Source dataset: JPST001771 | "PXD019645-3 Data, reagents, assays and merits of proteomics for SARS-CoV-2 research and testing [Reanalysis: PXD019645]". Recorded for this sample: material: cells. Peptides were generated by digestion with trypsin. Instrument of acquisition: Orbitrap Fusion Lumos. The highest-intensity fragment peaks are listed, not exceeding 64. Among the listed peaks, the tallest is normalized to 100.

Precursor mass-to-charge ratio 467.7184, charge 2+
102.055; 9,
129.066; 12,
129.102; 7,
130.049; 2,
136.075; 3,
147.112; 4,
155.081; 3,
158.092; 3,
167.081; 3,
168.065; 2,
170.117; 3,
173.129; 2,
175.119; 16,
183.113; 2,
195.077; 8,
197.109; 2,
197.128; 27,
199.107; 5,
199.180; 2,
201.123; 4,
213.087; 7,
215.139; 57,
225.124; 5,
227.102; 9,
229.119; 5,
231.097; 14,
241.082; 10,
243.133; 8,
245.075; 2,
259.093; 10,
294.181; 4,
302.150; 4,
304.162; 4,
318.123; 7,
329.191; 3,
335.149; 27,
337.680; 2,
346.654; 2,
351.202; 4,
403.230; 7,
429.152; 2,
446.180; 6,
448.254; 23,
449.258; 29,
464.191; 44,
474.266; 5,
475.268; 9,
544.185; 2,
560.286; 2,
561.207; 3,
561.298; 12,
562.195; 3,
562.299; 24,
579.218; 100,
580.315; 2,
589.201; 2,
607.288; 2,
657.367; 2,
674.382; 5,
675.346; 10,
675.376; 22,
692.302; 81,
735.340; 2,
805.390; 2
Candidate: EIIDEC(+57.02)R - 0.99
Modified residues: carbamidomethylation on C6
Explained intensity: 54%
Cleavages seen: 6 of 6
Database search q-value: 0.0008
Precursor neutral mass: 933.422 Da
Annotated peaks: 102.055 (a1), 158.092 (y1-NH3), 175.119 (y1), 201.123 (internal-ID-CO), 215.139 (a2), 225.124 (b2-H2O), 229.119 (internal-ID), 243.133 (b2), 245.075 (internal-DE), 318.123 (y2-NH3), 335.149 (y2), 346.654 (y5^2), 446.180 (y3-H2O), 464.191 (y3), 561.207 (y4-H2O), 562.195 (y4-NH3), 579.218 (y4), 692.302 (y5), 805.390 (y6)
Probably co-isolated: EELSAVER/2 at m/z 466.74, with 259.093 (b2), 304.162 (y2), 403.230 (y3), 474.266 (y4), 561.298 (y5), 674.382 (y6)